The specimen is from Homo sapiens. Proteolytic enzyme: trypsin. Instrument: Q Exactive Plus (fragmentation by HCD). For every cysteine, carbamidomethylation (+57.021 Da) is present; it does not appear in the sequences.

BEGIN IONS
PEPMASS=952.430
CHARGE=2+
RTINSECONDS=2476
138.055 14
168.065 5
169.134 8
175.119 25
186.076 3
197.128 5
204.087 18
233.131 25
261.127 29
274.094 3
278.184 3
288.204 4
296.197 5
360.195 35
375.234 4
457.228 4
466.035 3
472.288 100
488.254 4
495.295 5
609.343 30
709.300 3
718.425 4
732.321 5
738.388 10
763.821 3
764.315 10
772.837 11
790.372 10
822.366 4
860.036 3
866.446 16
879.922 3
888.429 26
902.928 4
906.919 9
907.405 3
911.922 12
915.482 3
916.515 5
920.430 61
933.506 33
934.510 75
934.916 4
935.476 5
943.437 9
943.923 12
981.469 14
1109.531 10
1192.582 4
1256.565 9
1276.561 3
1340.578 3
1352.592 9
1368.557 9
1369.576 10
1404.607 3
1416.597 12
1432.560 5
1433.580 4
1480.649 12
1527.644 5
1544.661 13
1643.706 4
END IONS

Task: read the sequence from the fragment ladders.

The precursor appears at m/z 952.430 with charge 2+; its neutral mass is 1902.845 Da.

The y-ion series, read from the C-terminus, with a start of 19.018 (water plus a proton):
y1 175.119: +156.101 = R
y2 288.204: +113.085 = L/I
y3 375.234: +87.030 = S
y4 472.288: +97.054 = P
y5 609.343: +137.055 = H
y6 738.388: +129.045 = E
y7 866.446: +128.058 = Q
y8 981.469: +115.023 = D
y9 1109.531: +128.062 = Q
y10 1256.565: +147.034 = M(+15.99)
y11 1416.597: +160.032 = C(+57.02)
y12 1544.661: +128.064 = Q
The whole peptide (MH+) lies 359.19 above the last y ion, matching an unread stretch

b fragments, read from the N-terminus, starting with one proton (1.007):
b2 261.127: +260.120 = a gap that may be L/I + M(+15.99), or P + Y (this step gives no order)
b3 360.195: +99.068 = V
b4 488.254: +128.059 = Q
b? 1432.560: +944.306 = an unread stretch

These steps get as far as <260.120>VQCM[+15.9949]QDQEHPSLR, leaving the gaps open. L = Leu or Ile.

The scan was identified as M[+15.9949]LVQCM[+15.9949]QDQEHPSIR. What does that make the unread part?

The gap of 260.120 is M[+15.9949]L, calculated 260.119.
Whole peptide: calculated 1902.839 Da, measured 1902.845.

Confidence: secure
Explained peaks:
  175.119 y1
  197.128 b2-CH4SO
  233.131 a2
  261.127 b2
  288.204 y2
  296.197 b3-CH4SO
  360.195 b3
  375.234 y3
  472.288 y4
  488.254 b4
  609.343 y5
  738.388 y6
  763.821 y12-H2O++
  764.315 y12-NH3++
  772.837 y12++
  790.372 y13-CH4SO++
  822.366 y13++
  866.446 y7
  920.430 precursor-CH4SO++
  943.923 precursor-NH3++
  981.469 y8
  1109.531 y9
  1256.565 y10
  1352.592 y11-CH4SO
  1368.557 b11-CH4SO
  1416.597 y11
  1432.560 b11
  1480.649 y12-CH4SO
  1527.644 y12-NH3
  1544.661 y12
  1643.706 y13